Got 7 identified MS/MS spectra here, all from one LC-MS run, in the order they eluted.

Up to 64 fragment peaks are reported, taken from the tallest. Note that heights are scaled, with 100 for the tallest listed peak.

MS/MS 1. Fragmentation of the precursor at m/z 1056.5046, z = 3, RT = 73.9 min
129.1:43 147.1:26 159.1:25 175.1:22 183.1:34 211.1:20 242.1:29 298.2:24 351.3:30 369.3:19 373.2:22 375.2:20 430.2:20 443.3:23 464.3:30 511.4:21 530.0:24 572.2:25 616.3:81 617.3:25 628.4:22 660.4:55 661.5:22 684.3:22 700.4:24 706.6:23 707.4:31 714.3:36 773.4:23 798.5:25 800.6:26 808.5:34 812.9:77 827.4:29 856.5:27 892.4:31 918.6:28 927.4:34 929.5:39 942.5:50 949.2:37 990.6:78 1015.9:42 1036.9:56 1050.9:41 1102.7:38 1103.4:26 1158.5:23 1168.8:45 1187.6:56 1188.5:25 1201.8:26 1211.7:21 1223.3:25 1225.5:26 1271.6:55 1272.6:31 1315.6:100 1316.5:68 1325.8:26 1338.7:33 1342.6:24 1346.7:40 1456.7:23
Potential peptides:
- REQTTPSEEEQPISVNACLIDISYSETK | near certain
PTMs: none | Bonds covered: 14 of 27
Interpreted peaks:
129.1 43 a1 or y1-18
147.1 26 y1
159.1 25 ?
175.1 22 ?
183.1 34 ?
211.1 20 ?
242.1 29 ?
298.2 24 ?
351.3 30 ?
369.3 19 ?
373.2 22 ?
375.2 20 ?
430.2 20 ?
443.3 23 ?
464.3 30 y4
511.4 21 ?
530.0 24 b9^2
572.2 25 ?
616.3 81 b5
617.3 25 b5 isotope
628.4 22 ?
660.4 55 ?
661.5 22 ?
684.3 22 ?
700.4 24 ?
706.6 23 ?
707.4 31 ?
714.3 36 y6
773.4 23 ?
798.5 25 ?
800.6 26 ?
808.5 34 ?
812.9 77 ?
827.4 29 y7
856.5 27 b15^2
892.4 31 ?
918.6 28 ?
927.4 34 y17^2
929.5 39 b8
942.5 50 y8
949.2 37 b17^2
990.6 78 ?
1015.9 42 ?
1036.9 56 ?
1050.9 41 precursor-18^3
1102.7 38 ?
1103.4 26 ?
1158.5 23 ?
1168.8 45 y10
1187.6 56 b10
1188.5 25 b10 isotope
1201.8 26 ?
1211.7 21 ?
1223.3 25 ?
1225.5 26 ?
1271.6 55 y11
1272.6 31 y11 isotope
1315.6 100 b11
1316.5 68 b11 isotope
1325.8 26 ?
1338.7 33 ?
1342.6 24 y12
1346.7 40 ?
1456.7 23 y13

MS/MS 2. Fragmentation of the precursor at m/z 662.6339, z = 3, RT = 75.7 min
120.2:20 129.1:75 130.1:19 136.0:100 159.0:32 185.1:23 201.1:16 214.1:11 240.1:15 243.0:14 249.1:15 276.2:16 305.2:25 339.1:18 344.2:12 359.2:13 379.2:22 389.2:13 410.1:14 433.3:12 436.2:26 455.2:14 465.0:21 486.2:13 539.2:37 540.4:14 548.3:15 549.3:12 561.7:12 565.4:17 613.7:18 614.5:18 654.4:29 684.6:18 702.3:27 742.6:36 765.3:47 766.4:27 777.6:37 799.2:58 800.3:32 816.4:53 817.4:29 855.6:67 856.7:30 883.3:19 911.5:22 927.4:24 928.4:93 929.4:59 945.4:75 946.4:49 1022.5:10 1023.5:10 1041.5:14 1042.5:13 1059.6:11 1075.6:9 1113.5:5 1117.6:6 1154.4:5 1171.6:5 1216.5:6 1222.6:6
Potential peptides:
- QLHWAEYIENYCMGTK | near certain
PTMs: none | Bonds covered: 10 of 15
Interpreted peaks:
120.2 20 ?
129.1 75 y1-18
130.1 19 ?
136.0 100 imm(Y)
159.0 32 imm(W)
185.1 23 ?
201.1 16 ?
214.1 11 a2
240.1 15 ?
243.0 14 ?
249.1 15 ?
276.2 16 ?
305.2 25 y3
339.1 18 ?
344.2 12 ?
359.2 13 ?
379.2 22 b3
389.2 13 ?
410.1 14 ?
433.3 12 ?
436.2 26 y4
455.2 14 ?
465.0 21 ?
486.2 13 ?
539.2 37 y5
540.4 14 y5 isotope
548.3 15 b4-17
549.3 12 ?
561.7 12 ?
565.4 17 b4
613.7 18 ?
614.5 18 ?
654.4 29 ?
684.6 18 ?
702.3 27 y6
742.6 36 ?
765.3 47 b6
766.4 27 b6 isotope
777.6 37 ?
799.2 58 ?
800.3 32 ?
816.4 53 y7
817.4 29 y7 isotope
855.6 67 ?
856.7 30 ?
883.3 19 ?
911.5 22 b15-18^2 or b7-17
927.4 24 y8-18
928.4 93 b7
929.4 59 ?
945.4 75 y8
946.4 49 y8 isotope
1022.5 10 ?
1023.5 10 b8-18
1041.5 14 b8
1042.5 13 ?
1059.6 11 ?
1075.6 9 ?
1113.5 5 ?
1117.6 6 ?
1154.4 5 ?
1171.6 5 ?
1216.5 6 ?
1222.6 6 ?

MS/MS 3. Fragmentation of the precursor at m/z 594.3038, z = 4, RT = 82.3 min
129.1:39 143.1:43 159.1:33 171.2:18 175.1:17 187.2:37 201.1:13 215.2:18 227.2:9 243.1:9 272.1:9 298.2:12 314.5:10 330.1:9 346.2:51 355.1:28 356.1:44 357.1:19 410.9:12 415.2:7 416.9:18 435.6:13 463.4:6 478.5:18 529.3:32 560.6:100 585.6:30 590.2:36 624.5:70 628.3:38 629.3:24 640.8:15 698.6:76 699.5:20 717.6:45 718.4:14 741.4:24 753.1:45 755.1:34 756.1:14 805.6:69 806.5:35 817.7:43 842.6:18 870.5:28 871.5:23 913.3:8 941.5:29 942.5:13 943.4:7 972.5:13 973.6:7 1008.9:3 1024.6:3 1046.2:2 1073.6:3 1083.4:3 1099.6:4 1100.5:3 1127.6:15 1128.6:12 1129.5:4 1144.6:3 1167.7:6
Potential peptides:
- RENEVLEAWKSLLDACEGRR | near certain
PTMs: none | Bonds covered: 9 of 19
Interpreted peaks:
129.1 39 a1
143.1 43 ?
159.1 33 imm(W)
171.2 18 ?
175.1 17 y1
187.2 37 ?
201.1 13 ?
215.2 18 ?
227.2 9 ?
243.1 9 ?
272.1 9 ?
298.2 12 ?
314.5 10 ?
330.1 9 ?
346.2 51 y6^2
355.1 28 ?
356.1 44 ?
357.1 19 ?
410.9 12 ?
415.2 7 ?
416.9 18 y11^3
435.6 13 b7^2
463.4 6 ?
478.5 18 ?
529.3 32 b4
560.6 100 y10^2
585.6 30 b15^3
590.2 36 ?
624.5 70 y11^2
628.3 38 b5 or b10^2
629.3 24 ?
640.8 15 ?
698.6 76 ?
699.5 20 ?
717.6 45 y12^2
718.4 14 ?
741.4 24 b6
753.1 45 y13^2
755.1 34 ?
756.1 14 ?
805.6 69 ?
806.5 35 ?
817.7 43 y14^2
842.6 18 b14^2
870.5 28 b7
871.5 23 ?
913.3 8 ?
941.5 29 b8
942.5 13 b8 isotope
943.4 7 ?
972.5 13 ?
973.6 7 ?
1008.9 3 ?
1024.6 3 ?
1046.2 2 ?
1073.6 3 ?
1083.4 3 ?
1099.6 4 a9
1100.5 3 ?
1127.6 15 b9
1128.6 12 b9 isotope
1129.5 4 ?
1144.6 3 ?
1167.7 6 ?

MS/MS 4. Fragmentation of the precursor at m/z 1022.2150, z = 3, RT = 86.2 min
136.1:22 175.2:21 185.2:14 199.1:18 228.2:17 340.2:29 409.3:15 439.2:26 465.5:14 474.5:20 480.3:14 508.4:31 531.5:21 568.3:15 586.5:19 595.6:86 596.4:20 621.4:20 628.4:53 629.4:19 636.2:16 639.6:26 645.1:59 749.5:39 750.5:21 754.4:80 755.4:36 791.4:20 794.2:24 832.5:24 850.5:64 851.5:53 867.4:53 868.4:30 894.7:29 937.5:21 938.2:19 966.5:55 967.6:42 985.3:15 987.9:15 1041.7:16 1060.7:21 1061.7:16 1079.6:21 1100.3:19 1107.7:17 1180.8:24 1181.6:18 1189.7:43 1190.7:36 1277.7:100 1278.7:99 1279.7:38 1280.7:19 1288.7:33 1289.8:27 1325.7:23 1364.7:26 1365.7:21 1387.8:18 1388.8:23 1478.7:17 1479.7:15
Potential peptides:
- ALSHVLQTPIEVVQANSPTIVIGEEYTR | near certain
PTMs: none | Bonds covered: 22 of 27
Interpreted peaks:
136.1 22 imm(Y)
175.2 21 y1
185.2 14 b2
199.1 18 ?
228.2 17 ?
340.2 29 ?
409.3 15 b4
439.2 26 y3
465.5 14 ?
474.5 20 b9^2
480.3 14 a5
508.4 31 b5
531.5 21 ?
568.3 15 y4
586.5 19 ?
595.6 86 b11^2
596.4 20 ?
621.4 20 b6
628.4 53 ?
629.4 19 ?
636.2 16 ?
639.6 26 y11^2
645.1 59 b12^2
749.5 39 b7
750.5 21 b7 isotope
754.4 80 y6
755.4 36 y6 isotope
791.4 20 ?
794.2 24 b15^2
832.5 24 b8-18
850.5 64 b8
851.5 53 ?
867.4 53 y7
868.4 30 y7 isotope
894.7 29 b17^2
937.5 21 ?
938.2 19 ?
966.5 55 y8
967.6 42 y8 isotope
985.3 15 ?
987.9 15 ?
1041.7 16 ?
1060.7 21 b10
1061.7 16 b10 isotope
1079.6 21 y9
1100.3 19 ?
1107.7 17 ?
1180.8 24 y10
1181.6 18 y10 isotope
1189.7 43 b11
1190.7 36 b11 isotope
1277.7 100 y11
1278.7 99 y11 isotope
1279.7 38 ?
1280.7 19 ?
1288.7 33 b12
1289.8 27 b12 isotope
1325.7 23 ?
1364.7 26 y12
1365.7 21 y12 isotope
1387.8 18 b13
1388.8 23 ?
1478.7 17 y13
1479.7 15 y13 isotope

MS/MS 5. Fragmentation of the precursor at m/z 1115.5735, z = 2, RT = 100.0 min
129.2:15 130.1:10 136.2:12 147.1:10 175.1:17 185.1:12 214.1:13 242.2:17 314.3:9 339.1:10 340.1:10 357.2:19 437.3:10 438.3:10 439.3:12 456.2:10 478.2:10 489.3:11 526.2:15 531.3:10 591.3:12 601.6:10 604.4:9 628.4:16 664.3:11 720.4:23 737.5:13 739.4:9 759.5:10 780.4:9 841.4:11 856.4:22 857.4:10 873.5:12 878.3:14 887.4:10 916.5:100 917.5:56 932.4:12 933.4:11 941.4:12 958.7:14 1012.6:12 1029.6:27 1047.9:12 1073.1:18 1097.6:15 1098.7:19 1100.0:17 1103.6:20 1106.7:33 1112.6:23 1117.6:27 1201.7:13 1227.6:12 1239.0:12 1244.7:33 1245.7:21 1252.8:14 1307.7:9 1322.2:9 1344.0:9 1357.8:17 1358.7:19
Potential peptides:
- QLDVSSNELQSLPVELCSLR | near certain
PTMs: none | Bonds covered: 11 of 19
Interpreted peaks:
129.2 15 ?
130.1 10 ?
136.2 12 ?
147.1 10 ?
175.1 17 y1
185.1 12 ?
214.1 13 a2
242.2 17 b2
314.3 9 ?
339.1 10 b3-18
340.1 10 b3-17
357.2 19 b3
437.3 10 ?
438.3 10 b4-18
439.3 12 b4-17
456.2 10 b4
478.2 10 y4
489.3 11 ?
526.2 15 b5-17
531.3 10 ?
591.3 12 y5
601.6 10 ?
604.4 9 ?
628.4 16 ?
664.3 11 ?
720.4 23 y6
737.5 13 ?
739.4 9 ?
759.5 10 ?
780.4 9 ?
841.4 11 ?
856.4 22 b8-17
857.4 10 b8-17 isotope
873.5 12 b8
878.3 14 ?
887.4 10 ?
916.5 100 y8
917.5 56 y8 isotope
932.4 12 ?
933.4 11 ?
941.4 12 ?
958.7 14 ?
1012.6 12 ?
1029.6 27 y9
1047.9 12 ?
1073.1 18 ?
1097.6 15 ?
1098.7 19 ?
1100.0 17 ?
1103.6 20 ?
1106.7 33 precursor-18^2
1112.6 23 ?
1117.6 27 ?
1201.7 13 b11
1227.6 12 y11-17
1239.0 12 ?
1244.7 33 y11
1245.7 21 y11 isotope
1252.8 14 ?
1307.7 9 ?
1322.2 9 ?
1344.0 9 ?
1357.8 17 y12
1358.7 19 ?

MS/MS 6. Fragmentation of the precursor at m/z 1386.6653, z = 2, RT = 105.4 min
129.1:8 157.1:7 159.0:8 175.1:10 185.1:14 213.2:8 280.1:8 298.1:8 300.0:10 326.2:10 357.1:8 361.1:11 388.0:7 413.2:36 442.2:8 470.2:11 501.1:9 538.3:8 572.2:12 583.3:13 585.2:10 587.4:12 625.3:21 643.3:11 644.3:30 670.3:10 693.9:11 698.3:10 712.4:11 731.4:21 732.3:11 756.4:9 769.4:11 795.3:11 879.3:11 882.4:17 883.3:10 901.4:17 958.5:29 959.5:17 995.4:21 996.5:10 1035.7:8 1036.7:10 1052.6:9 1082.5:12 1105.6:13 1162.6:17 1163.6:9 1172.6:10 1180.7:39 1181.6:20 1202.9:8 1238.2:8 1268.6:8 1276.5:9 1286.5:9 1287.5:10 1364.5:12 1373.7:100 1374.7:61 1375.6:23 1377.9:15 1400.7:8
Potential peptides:
- SPLDPDSGLLSCTLPNGFGGLSGPEGER | near certain
PTMs: none | Bonds covered: 21 of 27
Interpreted peaks:
129.1 8 ?
157.1 7 ?
159.0 8 ?
175.1 10 y1
185.1 14 b2
213.2 8 ?
280.1 8 b3-18
298.1 8 b3
300.0 10 ?
326.2 10 ?
357.1 8 ?
361.1 11 y3
388.0 7 ?
413.2 36 b4
442.2 8 ?
470.2 11 ?
501.1 9 ?
538.3 8 ?
572.2 12 ?
583.3 13 ?
585.2 10 ?
587.4 12 y5
625.3 21 b6
643.3 11 ?
644.3 30 y6
670.3 10 ?
693.9 11 ?
698.3 10 ?
712.4 11 b7
731.4 21 y7
732.3 11 y7 isotope
756.4 9 ?
769.4 11 b8
795.3 11 ?
879.3 11 ?
882.4 17 b9
883.3 10 b9 isotope
901.4 17 y9
958.5 29 y10
959.5 17 y10 isotope
995.4 21 b10
996.5 10 b10 isotope
1035.7 8 ?
1036.7 10 ?
1052.6 9 ?
1082.5 12 b11
1105.6 13 y11
1162.6 17 y12
1163.6 9 y12 isotope
1172.6 10 ?
1180.7 39 y24^2
1181.6 20 ?
1202.9 8 ?
1238.2 8 y25^2
1268.6 8 b13-18
1276.5 9 y13
1286.5 9 b13
1287.5 10 ?
1364.5 12 ?
1373.7 100 y14
1374.7 61 y14 isotope
1375.6 23 ?
1377.9 15 precursor-18^2
1400.7 8 ?

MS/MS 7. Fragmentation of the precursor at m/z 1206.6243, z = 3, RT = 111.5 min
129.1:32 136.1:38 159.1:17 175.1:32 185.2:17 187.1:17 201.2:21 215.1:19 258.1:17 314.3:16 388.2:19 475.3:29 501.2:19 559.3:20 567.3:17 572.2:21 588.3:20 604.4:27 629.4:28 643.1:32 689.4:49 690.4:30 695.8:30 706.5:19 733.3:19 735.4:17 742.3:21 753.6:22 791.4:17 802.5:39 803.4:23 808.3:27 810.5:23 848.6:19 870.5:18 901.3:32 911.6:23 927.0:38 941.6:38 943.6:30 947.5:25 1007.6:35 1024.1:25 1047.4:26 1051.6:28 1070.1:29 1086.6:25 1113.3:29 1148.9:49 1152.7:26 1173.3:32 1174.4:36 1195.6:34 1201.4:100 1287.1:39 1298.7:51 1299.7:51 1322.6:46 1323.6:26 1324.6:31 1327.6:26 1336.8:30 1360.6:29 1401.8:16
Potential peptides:
- KDTLTEEETQFYIAETVLAIDSIHQLGFIHR | very likely
- KDTLTEEETQFYISETVLAIDAIHQLGFIHR | long shot
The evidence is split between these peptides.
PTMs: none | Bonds covered: 12 of 30
Interpreted peaks for the first candidate:
129.1 32 ?
136.1 38 imm(Y)
159.1 17 ?
175.1 32 y1
185.2 17 ?
187.1 17 ?
201.2 21 ?
215.1 19 ?
258.1 17 ?
314.3 16 ?
388.2 19 ?
475.3 29 ?
501.2 19 ?
559.3 20 b5
567.3 17 ?
572.2 21 y4
588.3 20 b10^2
604.4 27 y10^2
629.4 28 y5
643.1 32 ?
689.4 49 ?
690.4 30 ?
695.8 30 ?
706.5 19 ?
733.3 19 ?
735.4 17 ?
742.3 21 y6
753.6 22 ?
791.4 17 ?
802.5 39 ?
803.4 23 ?
808.3 27 ?
810.5 23 y14^2
848.6 19 ?
870.5 18 y7
901.3 32 ?
911.6 23 ?
927.0 38 ?
941.6 38 b16-18^2
943.6 30 ?
947.5 25 ?
1007.6 35 y8
1024.1 25 ?
1047.4 26 b9
1051.6 28 ?
1070.1 29 ?
1086.6 25 ?
1113.3 29 ?
1148.9 49 y20^2 or b20^2
1152.7 26 ?
1173.3 32 ?
1174.4 36 ?
1195.6 34 ?
1201.4 100 ?
1287.1 39 ?
1298.7 51 ?
1299.7 51 ?
1322.6 46 y11 or b11
1323.6 26 ?
1324.6 31 ?
1327.6 26 ?
1336.8 30 y23^2
1360.6 29 ?
1401.8 16 ?

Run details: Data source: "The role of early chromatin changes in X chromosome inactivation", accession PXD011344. The sample was sourced from Mus musculus. The study examines the order of chromatin and transcription changes during X chromosome loss of activity, induced by doxycycline-driven Xist expression in female mouse embryonic stem cells. To find HDAC3 interaction partners, anti-FLAG immunoprecipitations from endogenously 3xFLAG-tagged HDAC3 cells were compared with untagged parental cells by label-free mass spectrometry, in five replicates each. Sample details: strain: TX1072 female embryonic stem cell line or derived clone; material: embryonic stem cell nuclear extract; extract: anti-FLAG immunoprecipitation, on-bead digest. Proteolysis: trypsin. The measurements used Orbitrap Fusion as the mass spectrometer and HCD for fragmentation. MS2 resolution: low (0.5 m/z tolerance).